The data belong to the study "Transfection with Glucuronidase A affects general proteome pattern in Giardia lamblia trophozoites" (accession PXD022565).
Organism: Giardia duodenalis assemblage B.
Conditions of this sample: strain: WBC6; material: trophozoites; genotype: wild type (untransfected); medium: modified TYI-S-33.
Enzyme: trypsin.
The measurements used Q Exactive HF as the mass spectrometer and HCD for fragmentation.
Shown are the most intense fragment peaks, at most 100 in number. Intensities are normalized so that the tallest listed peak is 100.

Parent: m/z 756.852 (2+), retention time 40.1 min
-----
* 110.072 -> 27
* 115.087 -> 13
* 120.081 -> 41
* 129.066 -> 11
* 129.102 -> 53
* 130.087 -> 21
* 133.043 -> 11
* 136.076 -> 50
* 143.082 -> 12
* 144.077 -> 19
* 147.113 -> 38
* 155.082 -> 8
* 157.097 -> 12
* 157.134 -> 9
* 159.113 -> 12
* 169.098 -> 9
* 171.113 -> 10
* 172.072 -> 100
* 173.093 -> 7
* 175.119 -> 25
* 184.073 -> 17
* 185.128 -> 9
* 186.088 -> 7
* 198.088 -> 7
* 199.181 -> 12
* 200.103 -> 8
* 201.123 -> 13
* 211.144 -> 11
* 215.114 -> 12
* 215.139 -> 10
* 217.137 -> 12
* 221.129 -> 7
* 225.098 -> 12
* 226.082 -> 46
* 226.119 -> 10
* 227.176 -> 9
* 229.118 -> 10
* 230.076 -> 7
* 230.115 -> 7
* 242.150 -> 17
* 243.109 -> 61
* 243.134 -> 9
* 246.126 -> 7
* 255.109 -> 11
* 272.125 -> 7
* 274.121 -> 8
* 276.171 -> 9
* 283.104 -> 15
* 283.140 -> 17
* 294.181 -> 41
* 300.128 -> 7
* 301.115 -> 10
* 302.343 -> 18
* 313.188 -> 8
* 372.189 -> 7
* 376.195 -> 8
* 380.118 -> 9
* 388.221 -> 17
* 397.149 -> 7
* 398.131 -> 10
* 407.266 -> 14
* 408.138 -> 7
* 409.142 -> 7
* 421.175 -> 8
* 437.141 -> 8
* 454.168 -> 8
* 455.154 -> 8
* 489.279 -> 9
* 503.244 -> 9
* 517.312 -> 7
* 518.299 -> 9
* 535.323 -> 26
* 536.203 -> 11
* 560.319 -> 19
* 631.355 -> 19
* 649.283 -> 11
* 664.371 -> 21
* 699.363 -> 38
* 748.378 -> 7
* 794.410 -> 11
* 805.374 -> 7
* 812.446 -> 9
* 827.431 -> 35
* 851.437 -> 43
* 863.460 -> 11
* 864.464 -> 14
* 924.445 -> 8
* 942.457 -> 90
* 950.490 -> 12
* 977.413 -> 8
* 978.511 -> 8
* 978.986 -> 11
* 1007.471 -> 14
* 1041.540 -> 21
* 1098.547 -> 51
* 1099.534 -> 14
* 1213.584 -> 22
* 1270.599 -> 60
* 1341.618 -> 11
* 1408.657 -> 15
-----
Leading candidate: NGAGDGVDYEQLFK
Posterior probability: 99%
Molecular formula: C66H97N17O24
Theoretical neutral mass: 1511.6892 Da
Matched intensity: 58%
Backbone bonds with an ion: 11 of 13
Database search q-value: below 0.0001
Order taken from the database: N1-G2, G6-V7
Interpreted peaks: 172.072 is b2; 942.457 is y7; 243.109 is b3; 1270.599 is y11; 129.102 is y1-H2O; 1098.547 is y9; 136.076 is immonium Y; 226.082 is b3-NH3; 120.081 is immonium F; 294.181 is y2; 147.113 is y1; 827.431 is y6; 535.323 is y4; 1213.584 is y10; 664.371 is y5; 130.087 is y1-NH3; 144.077 is a2; 242.150 is internal-QL; 283.104 is b4-NH3; 407.266 is y3; 225.098 is b3-H2O; 215.114 is a3; 157.097 is internal-GV; 536.203 is internal-DYEQ; 129.066 is internal-GA; 398.131 is b5-NH3; 301.115 is internal-GAGD; 518.299 is y4-NH3; 276.171 is y2-H2O; 421.175 is internal-YEQ; 924.445 is y7-H2O; 454.168 is b6-H2O; 455.154 is b6-NH3; 230.076 is internal-GDG; 300.128 is b4; 517.312 is y4-H2O; 397.149 is b5-H2O; 272.125 is internal-DGV; 186.088 is internal-GAG; 408.138 is internal-DYE